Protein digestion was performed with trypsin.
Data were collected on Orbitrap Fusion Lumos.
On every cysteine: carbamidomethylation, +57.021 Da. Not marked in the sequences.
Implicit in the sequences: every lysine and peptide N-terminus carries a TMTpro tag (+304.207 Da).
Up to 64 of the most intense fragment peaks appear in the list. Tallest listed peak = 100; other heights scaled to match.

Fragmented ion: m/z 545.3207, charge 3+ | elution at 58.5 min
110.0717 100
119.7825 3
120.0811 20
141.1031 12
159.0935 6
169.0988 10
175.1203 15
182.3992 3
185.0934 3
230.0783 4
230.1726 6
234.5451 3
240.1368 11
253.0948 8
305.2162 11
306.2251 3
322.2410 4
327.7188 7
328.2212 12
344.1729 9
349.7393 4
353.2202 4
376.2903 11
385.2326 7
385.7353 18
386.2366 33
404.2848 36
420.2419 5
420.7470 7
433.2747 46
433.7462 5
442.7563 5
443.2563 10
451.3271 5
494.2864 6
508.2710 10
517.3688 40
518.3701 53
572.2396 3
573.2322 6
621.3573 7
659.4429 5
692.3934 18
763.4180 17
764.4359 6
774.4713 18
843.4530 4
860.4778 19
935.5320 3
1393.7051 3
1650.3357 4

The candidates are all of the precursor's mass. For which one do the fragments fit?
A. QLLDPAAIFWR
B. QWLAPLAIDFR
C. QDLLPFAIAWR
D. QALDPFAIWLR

A fits best.

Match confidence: 0.99
What each peak is: 120.0811 -> imm F; 159.0935 -> imm W; 175.1203 -> y1; 240.1368 -> PAA internal; 305.2162 -> intact tag; 344.1729 -> y2-NH3; 353.2202 -> PAAI internal; 433.2747 -> b1; 508.2710 -> y3; 518.3701 -> a2; 621.3573 -> y4; 659.4429 -> b3; 692.3934 -> y5; 763.4180 -> y6; 774.4713 -> b4; 843.4530 -> y7-NH3; 860.4778 -> y7